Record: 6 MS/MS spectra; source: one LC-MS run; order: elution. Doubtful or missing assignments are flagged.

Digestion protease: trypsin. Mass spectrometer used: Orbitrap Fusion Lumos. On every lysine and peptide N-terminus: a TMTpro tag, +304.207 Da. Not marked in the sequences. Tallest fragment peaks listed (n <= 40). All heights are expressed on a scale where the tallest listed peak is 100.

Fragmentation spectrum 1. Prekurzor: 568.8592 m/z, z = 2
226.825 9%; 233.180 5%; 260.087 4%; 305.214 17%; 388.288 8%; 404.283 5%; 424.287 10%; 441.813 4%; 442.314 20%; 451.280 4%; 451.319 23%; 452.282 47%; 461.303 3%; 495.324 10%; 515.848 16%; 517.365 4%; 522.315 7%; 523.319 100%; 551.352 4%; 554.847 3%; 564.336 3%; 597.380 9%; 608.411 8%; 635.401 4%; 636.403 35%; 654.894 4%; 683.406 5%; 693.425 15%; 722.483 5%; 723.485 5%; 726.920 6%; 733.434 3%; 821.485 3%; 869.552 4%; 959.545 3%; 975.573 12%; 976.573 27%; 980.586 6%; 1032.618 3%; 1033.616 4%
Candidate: VIIAGFGR
Confidence in the match: very weak, 30%
Could also be: none
Matched peaks:
ion	m/z
intact tag	305.214
b1	404.283
b2	517.365
y7	733.434

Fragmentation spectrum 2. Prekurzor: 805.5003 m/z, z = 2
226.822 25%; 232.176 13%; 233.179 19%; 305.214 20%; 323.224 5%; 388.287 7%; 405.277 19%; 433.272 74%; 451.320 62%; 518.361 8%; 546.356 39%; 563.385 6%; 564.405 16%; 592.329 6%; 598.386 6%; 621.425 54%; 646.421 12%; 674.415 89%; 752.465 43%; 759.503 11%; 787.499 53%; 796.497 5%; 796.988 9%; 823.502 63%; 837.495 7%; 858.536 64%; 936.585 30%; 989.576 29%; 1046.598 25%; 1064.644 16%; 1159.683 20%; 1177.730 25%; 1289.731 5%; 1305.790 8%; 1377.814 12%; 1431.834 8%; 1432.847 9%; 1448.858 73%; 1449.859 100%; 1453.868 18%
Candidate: QLQIAMGLK
Confidence in the match: very strong, 99%
Could also be: none
Formula: C60[13C]14H130N14[15N]4O18S | Monoisotopic mass: 1608.9882 Da | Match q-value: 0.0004
Matched peaks:
ion	m/z
intact tag	305.214
a1	405.277
b1	433.272
y1	451.320
a2	518.361
b2	546.356
y2	564.405
y3	621.425
a3	646.421
b3	674.415
y4	752.465
a4	759.503
b4	787.499
precursor-H2O^2+	796.497
precursor-NH3^2+	796.988
y5	823.502
b5	858.536
y6	936.585
b6	989.576
b7	1046.598
y7	1064.644
b8	1159.683
y8	1177.730

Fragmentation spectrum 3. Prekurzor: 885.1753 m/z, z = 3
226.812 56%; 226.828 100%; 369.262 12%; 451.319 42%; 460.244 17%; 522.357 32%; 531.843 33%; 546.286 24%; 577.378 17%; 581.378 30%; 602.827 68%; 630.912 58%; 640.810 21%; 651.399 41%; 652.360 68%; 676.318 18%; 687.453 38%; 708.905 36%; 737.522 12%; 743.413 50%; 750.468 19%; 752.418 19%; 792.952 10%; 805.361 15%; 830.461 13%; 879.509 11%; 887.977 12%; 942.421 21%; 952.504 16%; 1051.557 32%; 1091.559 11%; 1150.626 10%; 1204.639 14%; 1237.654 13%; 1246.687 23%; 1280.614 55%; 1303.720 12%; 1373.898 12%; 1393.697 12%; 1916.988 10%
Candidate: KPLDVVLPQLHEAMGGQGR
Confidence in the match: strong, 90%
Could also be: none
Formula: C105[13C]14H199N29[15N]4O32S | Monoisotopic mass: 2652.5031 Da | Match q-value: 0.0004
Matched peaks:
ion	m/z
b1^2+	369.262
b4^2+	531.843
b5^2+	581.378
b6^2+	630.912
y12^2+	640.810
y7	676.318
b7^2+	687.453
b1	737.522
y8	805.361
y9	942.421
y12	1280.614
b7	1373.898
y13	1393.697
y18	1916.988
Further peaks fit a co-eluting peptide: DRVEDATLVLSVGDEVEAK, 3+, precursor 885.15. Ions: y1 451.319, y2 522.357, y3 651.399, y4 750.468, y5 879.509, y7 1051.557, b7 1091.559, y8 1150.626, b8 1204.639, y9 1237.654, b9 1303.720

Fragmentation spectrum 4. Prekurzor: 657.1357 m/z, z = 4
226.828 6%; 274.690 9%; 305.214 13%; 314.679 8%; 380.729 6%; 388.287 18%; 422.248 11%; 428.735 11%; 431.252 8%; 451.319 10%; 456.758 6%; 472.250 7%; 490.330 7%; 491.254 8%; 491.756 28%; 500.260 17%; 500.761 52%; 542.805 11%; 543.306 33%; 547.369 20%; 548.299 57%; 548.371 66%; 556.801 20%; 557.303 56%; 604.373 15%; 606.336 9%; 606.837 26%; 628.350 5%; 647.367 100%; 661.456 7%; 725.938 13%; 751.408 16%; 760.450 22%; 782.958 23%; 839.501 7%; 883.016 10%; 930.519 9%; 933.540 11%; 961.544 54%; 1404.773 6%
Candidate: AGDVITSLNGKPISSFAALR
Confidence in the match: strong, 90%
Could also be: none
Formula: C105[13C]14H199N27[15N]4O34 | Monoisotopic mass: 2624.5147 Da | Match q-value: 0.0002
Matched peaks:
ion	m/z
intact tag	305.214
b3	548.299
int NGK	604.373
b4	647.367
y11^2+	725.938
y7	751.408
b5	760.450
y12^2+	782.958
y13^2+	839.501
y14^2+	883.016
b7-H2O	930.519
y15^2+	933.540
y9	961.544

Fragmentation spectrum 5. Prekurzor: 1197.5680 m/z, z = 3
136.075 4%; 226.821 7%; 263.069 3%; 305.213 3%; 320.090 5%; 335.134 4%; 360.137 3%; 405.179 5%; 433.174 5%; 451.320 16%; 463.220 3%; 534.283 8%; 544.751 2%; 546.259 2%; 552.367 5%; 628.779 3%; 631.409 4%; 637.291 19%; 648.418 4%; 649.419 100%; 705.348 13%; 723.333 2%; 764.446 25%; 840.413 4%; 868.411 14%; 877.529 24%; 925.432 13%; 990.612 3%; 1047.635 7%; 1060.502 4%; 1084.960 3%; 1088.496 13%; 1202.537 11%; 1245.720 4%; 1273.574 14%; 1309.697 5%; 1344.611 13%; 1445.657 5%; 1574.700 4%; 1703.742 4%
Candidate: GGDGNYGYNAATEEYGNMIDM[Oxidation]GILDPTK
Confidence in the match: very strong, 99%
Could also be: none
Formula: C142[13C]14H238N34[15N]4O54S2 | Monoisotopic mass: 3589.6838 Da | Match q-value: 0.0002
Matched peaks:
ion	m/z
Imm-Y	136.075
int DM[Oxidation]	263.069
intact tag	305.213
int DM[Oxidation]G	320.090
int GNY	335.134
int TEE	360.137
int IDM[Oxidation]G	433.174
y1	451.320
b3	534.283
y2	552.367
y3-H2O	631.409
y3	649.419
b5	705.348
y4	764.446
a6	840.413
b6	868.411
y5	877.529
b7	925.432
y6	990.612
y7	1047.635
a8	1060.502
b8	1088.496
b9	1202.537
b10	1273.574
y9	1309.697
b11	1344.611
b12	1445.657
b13	1574.700
b14	1703.742

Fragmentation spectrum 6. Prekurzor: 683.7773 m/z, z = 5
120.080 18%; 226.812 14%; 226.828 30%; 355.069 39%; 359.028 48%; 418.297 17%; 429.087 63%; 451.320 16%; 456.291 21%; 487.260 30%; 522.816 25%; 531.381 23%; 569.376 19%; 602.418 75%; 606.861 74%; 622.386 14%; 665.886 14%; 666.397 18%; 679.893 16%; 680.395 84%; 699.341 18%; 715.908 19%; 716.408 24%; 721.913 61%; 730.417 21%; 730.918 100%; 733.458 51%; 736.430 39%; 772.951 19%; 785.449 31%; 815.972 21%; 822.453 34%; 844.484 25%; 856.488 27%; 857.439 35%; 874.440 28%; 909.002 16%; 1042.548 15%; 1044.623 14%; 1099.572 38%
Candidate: ILAMLGDSVTTDHISPAGSIKPDSPAGR
Confidence in the match: strong, 90%
Could also be: none
Formula: C136[13C]14H250N36[15N]4O47S | Monoisotopic mass: 3413.8474 Da | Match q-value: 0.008
Matched peaks:
ion	m/z
b1	418.297
y5	487.260
b2	531.381
b3	602.418
y7	699.341
y12^2+	730.417
b4	733.458
y14^2+	822.453
b18^2+	1042.548